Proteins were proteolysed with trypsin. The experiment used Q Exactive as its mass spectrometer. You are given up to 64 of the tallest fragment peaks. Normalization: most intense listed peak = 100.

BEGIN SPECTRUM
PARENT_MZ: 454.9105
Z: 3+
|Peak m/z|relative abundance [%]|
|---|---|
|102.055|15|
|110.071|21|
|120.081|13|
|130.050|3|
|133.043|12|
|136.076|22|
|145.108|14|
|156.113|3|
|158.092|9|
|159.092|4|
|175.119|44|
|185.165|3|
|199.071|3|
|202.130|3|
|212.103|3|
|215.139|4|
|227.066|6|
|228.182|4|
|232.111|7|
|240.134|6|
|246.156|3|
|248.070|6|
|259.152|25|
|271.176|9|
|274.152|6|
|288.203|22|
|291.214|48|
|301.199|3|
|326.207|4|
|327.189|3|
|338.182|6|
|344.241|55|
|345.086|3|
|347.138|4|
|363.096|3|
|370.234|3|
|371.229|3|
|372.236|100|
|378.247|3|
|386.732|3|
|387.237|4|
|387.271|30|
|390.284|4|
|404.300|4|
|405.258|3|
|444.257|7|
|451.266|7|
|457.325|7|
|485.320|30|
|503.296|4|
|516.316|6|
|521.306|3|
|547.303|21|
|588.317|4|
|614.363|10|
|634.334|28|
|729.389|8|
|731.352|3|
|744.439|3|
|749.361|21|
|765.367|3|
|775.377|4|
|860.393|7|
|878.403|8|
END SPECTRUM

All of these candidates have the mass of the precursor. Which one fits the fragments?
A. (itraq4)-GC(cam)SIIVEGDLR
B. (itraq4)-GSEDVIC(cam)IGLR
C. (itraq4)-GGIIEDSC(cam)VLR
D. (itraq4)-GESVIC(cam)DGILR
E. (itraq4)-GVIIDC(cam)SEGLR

C; (itraq4)-GGIIEDSC(cam)VLR.

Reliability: very high, 99%
Assignments:
immonium E: 102.06
immonium C(cam): 133.04
intact tag: 145.11
y1-NH3: 158.09
y1: 175.12
b1: 202.13
int(SC(cam)): 248.07
b2: 259.15
y2-NH3: 271.18
y4++: 274.15
y2: 288.20
a3: 344.24
int(DSC(cam)-H2O): 345.09
int(SC(cam)V): 347.14
int(DSC(cam)): 363.10
b3: 372.24
y3: 387.27
a4: 457.33
b4: 485.32
y4: 547.30
b5: 614.36
y5: 634.33
b6: 729.39
y6-H2O: 731.35
y6: 749.36
y7-H2O: 860.39
y7: 878.40